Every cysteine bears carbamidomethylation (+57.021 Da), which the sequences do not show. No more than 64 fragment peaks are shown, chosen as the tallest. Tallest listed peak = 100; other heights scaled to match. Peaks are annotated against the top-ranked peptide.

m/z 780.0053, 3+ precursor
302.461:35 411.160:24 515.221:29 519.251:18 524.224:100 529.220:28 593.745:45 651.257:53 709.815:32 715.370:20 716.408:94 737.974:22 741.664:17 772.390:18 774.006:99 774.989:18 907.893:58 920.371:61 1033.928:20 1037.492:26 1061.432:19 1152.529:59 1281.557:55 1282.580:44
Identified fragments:
* 1037.492 = y8
* 519.251 = y8++
* 1152.529 = y9
* 1281.557 = y10
* 709.815 = y11++
* 907.893 = y14++
* 1033.928 = y16++
* 741.664 = y17+++
* 524.224 = b4
* 411.160 = b6++
* 920.371 = b7
* 529.220 = b8++
* 593.745 = b9++
* 651.257 = b10++
* 774.006 = parent-H2O+++
Candidate: DRHDHCVHEDYNQREEAK - 0.90
Mods: only the fixed ones
Elemental formula: C94H140N34O35S
Monoisotopic mass: 2336.9941 Da
Share of listed intensity explained: 70%
Bond coverage: 8 of 17
Neutral mass: 2336.994 Da
Order taken from the database: H3-D4, H5-C6, Y11-K18

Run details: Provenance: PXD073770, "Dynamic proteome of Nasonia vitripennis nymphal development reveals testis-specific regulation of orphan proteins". Organism(s): Nasonia vitripennis. Protease for the digest: trypsin. Data were collected on Q Exactive HF.